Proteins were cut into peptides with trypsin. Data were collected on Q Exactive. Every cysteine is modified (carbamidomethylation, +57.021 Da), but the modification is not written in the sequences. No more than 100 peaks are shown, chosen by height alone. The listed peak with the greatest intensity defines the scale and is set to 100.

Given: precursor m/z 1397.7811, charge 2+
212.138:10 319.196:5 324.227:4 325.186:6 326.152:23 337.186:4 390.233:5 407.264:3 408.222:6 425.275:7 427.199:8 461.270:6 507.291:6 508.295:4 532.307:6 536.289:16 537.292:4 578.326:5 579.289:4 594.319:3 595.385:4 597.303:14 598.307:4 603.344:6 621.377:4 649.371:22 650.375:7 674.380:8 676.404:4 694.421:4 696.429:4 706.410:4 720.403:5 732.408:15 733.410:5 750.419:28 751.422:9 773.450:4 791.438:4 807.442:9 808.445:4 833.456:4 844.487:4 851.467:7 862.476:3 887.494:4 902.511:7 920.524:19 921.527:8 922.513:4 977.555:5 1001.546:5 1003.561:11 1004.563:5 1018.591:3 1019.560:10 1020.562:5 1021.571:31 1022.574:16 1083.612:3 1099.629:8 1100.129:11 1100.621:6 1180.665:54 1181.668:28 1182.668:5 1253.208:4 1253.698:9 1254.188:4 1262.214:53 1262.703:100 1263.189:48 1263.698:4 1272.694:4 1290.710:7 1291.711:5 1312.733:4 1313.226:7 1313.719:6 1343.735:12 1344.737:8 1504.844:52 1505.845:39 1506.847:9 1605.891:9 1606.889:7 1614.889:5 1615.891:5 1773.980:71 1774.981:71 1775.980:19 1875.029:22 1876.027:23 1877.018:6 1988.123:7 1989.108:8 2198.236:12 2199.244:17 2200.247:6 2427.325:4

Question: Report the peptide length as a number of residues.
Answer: Number of residues: 31.

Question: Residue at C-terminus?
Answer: Lysine (K).

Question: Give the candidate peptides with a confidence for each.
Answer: AVTPPMPLLTPATPGGLPPAAAVAAAAATAK
Conf.: 99%

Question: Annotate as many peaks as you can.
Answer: 319.196: y_3 | 390.233: y_4 | 461.270: y_5 | 532.307: y_6 | 603.344: y_7 | 674.380: y_8 | 773.450: y_9 | 844.487: y_10 | 1083.612: y_13 | 1180.665: y_14 | 1504.844: y_18 | 1605.891: y_19 | 1773.980: y_21 | 887.494: y_21++ | 1875.029: y_22 | 1988.123: y_23 | 2198.236: y_25 | 1099.629: y_25++ | 1312.733: y_29++ | 597.303: b_6 | 807.442: b_8 | 920.524: b_9 | 1021.571: b_10 | 1290.710: b_13 | 1614.889: b_17 | 1253.698: y_28-NH3++ | 579.289: b_6-H2O | 902.511: b_9-H2O | 1003.561: b_10-H2O | 1272.694: b_13-H2O | 324.227: internal PLL | 325.186: internal PGGL | 326.152: internal PPM | 337.186: internal PPAA | 408.222: internal PPAAA | 425.275: internal PLLT | 427.199: internal TPPM | 507.291: internal PPAAAV | 536.289: internal PPMPL | 649.371: internal PPMPLL | 508.295: internal PPAAAV M+1 | 537.292: internal PPMPL M+1 | 598.307: b_6 M+1 | 650.375: internal PPMPLL M+1 | 808.445: b_8 M+1 | 921.527: b_9 M+1 | 1004.563: b_10-H2O M+1 | 1022.574: b_10 M+1 | 1100.129: y_25++ M+1 | 1100.621: y_25++ M+2 | 1181.668: y_14 M+1 | 1182.668: y_14 M+2 | 1291.711: b_13 M+1 | 1313.226: y_29++ M+1 | 1313.719: y_29++ M+2 | 1505.845: y_18 M+1 | 1506.847: y_18 M+2 | 1606.889: y_19 M+1 | 1615.891: b_17 M+1 | 1774.981: y_21 M+1 | 1775.980: y_21 M+2 | 1876.027: y_22 M+1 | 1877.018: y_22 M+2 | 2199.244: y_25 M+1 | 2200.247: y_25 M+2